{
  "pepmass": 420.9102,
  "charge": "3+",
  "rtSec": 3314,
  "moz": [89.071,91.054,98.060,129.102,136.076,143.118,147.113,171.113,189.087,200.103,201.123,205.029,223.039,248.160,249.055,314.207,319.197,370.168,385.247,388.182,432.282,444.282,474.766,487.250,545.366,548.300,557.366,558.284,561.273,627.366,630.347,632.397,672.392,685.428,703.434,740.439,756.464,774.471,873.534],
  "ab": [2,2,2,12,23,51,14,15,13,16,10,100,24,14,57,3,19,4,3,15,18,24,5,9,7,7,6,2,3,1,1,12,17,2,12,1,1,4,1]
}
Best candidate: STAQVAASLLATK - confident
PTMs: none
Formula: C54H97N15O19
Calculated mass: 1259.7085 Da
Error: +0.2 ppm
Bond coverage: 10 of 12
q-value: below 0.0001
Organism: Mus musculus
Neutral mass: 1259.709 Da
Residues the ladder does not order: S1-T2, A3-Q4
Ions assigned:
y1-H2O: 129.102
y1: 147.113
b2: 189.087
y2: 248.160
int SLL: 314.207
y3: 319.197
b4-H2O: 370.168
int ASLL: 385.247
b4: 388.182
y4: 432.282
b5: 487.250
y5: 545.366
b6: 558.284
y6: 632.397
y7-H2O: 685.428
y7: 703.434
y8-H2O: 756.464
y8: 774.471
y9: 873.534

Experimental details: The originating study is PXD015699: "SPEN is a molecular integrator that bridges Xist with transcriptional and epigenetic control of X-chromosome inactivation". Organism: Mus musculus. The study asks how the Xist-binding protein SPEN mediates gene silencing during X-chromosome loss of activity in mouse embryos and embryonic stem cells. Proteomics after GFP-trap pull-down from nuclear extracts was used to identify protein partners of SPEN's SPOC domain. Conditions of this sample: material: nuclear extract; extract: GFP-trap immunoprecipitate. Proteins were digested with trypsin. Measured on Q Exactive HF-X (HCD).